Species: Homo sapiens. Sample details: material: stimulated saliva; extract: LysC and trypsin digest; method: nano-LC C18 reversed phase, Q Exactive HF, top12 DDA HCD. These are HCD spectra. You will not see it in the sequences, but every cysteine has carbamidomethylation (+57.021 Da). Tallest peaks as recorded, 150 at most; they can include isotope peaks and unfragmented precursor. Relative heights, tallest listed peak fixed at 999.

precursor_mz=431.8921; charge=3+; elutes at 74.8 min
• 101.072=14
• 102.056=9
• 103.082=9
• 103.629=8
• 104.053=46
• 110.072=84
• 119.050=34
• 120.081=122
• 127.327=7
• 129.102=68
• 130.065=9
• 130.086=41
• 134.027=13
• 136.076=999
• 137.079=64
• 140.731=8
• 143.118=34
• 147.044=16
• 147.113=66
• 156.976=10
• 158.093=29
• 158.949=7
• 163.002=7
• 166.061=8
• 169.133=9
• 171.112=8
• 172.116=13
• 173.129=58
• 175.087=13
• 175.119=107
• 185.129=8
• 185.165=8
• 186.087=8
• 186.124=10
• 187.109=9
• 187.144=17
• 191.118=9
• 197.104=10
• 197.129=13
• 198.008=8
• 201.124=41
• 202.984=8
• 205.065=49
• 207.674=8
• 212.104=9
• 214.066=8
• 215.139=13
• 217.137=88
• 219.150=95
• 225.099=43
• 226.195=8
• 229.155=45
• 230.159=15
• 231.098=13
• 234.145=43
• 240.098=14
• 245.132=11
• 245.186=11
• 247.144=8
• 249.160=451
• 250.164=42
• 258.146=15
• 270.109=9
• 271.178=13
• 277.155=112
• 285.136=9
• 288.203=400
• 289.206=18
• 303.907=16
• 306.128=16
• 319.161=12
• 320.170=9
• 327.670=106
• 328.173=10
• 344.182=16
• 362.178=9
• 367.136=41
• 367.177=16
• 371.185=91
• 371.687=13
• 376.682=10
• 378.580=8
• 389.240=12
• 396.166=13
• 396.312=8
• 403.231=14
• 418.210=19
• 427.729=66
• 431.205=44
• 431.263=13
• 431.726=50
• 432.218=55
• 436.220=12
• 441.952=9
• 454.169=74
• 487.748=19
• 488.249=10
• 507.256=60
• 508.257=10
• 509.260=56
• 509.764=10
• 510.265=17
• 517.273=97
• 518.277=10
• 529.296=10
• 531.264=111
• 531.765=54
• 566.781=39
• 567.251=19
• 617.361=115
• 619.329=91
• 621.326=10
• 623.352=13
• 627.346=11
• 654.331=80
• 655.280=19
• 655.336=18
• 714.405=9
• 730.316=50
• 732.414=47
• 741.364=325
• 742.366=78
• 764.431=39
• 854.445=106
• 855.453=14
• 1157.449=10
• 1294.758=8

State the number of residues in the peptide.
It has 10 residues.

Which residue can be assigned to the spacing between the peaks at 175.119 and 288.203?
Measured gap 113.084 versus residue mass 113.084: a match to leucine or isoleucine (L/I).

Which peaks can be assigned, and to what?
m/z 110.072: Imm-H
m/z 136.076: Imm-Y
m/z 137.079: Imm-Y iso1
m/z 158.093: y_1-NH3
m/z 173.129: int(LS-CO)
m/z 175.119: y_1
m/z 197.104: int(SH-CO)
m/z 201.124: int(LS)
m/z 225.099: int(SH)
m/z 249.160: a_2
m/z 250.164: a_2 iso1
m/z 271.178: y_2-NH3
m/z 277.155: b_2
m/z 288.203: y_2
m/z 289.206: y_2 iso1
m/z 327.670: y_5 2+
m/z 328.173: y_5 2+ iso1
m/z 362.178: y_6-H2O 2+
m/z 367.136: int(HND)
m/z 371.185: y_6 2+
m/z 371.687: y_6 2+ iso1
m/z 403.231: y_3
m/z 427.729: y_7 2+
m/z 454.169: int(SHND)
m/z 509.260: y_8 2+
m/z 509.764: y_8 2+ iso1
m/z 517.273: y_4
m/z 518.277: y_4 iso1
m/z 654.331: y_5
m/z 655.336: y_5 iso1
m/z 741.364: y_6
m/z 742.366: y_6 iso1
m/z 854.445: y_7
m/z 855.453: y_7 iso1

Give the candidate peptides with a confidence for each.
YLYLSHNDIR - near certain, 99%

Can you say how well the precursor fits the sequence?
Error in ppm: +2.4 (calculated m/z 431.8911).